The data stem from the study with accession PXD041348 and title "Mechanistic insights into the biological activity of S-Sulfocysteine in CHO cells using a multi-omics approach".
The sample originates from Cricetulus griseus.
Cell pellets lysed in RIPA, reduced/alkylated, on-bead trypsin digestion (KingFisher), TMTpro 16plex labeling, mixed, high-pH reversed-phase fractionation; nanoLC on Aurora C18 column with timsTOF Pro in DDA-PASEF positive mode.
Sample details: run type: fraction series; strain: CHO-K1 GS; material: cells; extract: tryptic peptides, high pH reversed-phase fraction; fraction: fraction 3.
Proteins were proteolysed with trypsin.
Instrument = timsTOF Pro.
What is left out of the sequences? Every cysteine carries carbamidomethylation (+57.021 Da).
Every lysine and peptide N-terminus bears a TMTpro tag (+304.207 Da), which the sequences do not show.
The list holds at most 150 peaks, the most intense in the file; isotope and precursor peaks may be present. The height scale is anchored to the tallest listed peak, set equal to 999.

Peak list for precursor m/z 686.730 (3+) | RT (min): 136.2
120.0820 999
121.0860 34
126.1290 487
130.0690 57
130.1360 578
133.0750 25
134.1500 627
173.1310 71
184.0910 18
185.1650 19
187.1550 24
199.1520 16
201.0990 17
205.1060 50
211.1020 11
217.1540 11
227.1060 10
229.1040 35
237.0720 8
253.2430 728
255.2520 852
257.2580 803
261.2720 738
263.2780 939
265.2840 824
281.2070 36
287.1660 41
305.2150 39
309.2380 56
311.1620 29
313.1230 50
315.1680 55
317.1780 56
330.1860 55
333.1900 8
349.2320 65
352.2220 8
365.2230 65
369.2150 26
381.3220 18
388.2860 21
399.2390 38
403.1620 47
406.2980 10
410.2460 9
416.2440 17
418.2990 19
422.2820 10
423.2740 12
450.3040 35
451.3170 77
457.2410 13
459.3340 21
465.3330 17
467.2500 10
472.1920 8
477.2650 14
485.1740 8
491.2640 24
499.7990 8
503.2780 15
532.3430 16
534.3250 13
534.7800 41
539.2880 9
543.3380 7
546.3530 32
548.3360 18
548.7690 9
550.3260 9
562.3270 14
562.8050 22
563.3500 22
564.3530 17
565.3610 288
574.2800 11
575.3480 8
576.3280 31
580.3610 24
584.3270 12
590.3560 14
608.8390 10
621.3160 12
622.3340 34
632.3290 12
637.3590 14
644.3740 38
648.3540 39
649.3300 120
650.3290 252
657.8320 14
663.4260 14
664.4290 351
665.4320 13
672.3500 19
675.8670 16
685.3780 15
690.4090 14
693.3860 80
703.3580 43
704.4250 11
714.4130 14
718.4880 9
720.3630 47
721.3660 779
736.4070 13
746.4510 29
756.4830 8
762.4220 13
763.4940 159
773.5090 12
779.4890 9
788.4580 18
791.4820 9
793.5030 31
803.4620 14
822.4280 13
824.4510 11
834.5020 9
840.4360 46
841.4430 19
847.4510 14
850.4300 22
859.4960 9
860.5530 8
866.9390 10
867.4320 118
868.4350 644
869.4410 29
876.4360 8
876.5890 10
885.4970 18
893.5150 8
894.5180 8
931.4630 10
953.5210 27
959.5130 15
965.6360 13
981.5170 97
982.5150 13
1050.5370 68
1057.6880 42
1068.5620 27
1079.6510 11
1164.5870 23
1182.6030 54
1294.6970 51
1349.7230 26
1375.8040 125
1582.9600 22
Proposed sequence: ESEAFLSNLVVNK (prob. 99%)
Theoretical neutral mass: 2057.1654 Da
Cleavages seen: 9 of 12
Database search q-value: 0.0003
From protein: 26S proteasome non-ATPase regulatory subunit 12 (Psmd12, G3HCS4)
Protein positions: 388-400
Species: Cricetulus griseus
Observed mass: 2057.168 Da
Identified fragments:
y1	451.3170
y2	565.3610
y3	664.4290
y4	763.4940
y5	876.5890
b3	650.3290
b4	721.3660
b5	868.4350
b6	981.5170
y2-NH3	548.3360
b2-H2O	503.2780
b4-H2O	703.3580
b5-H2O	850.4300
b7-H2O	1050.5370
b8-H2O	1164.5870
a3	622.3340
a5	840.4360
a6	953.5210
internal LSN	315.1680
immonium F	120.0820
whole tag	305.2150
reporter ion	126.1290
reporter ion	130.1360
reporter ion	134.1500
immonium F+i	121.0860
y3+i	665.4320
a5+i	841.4430
b5+i	869.4410
b6+i	982.5150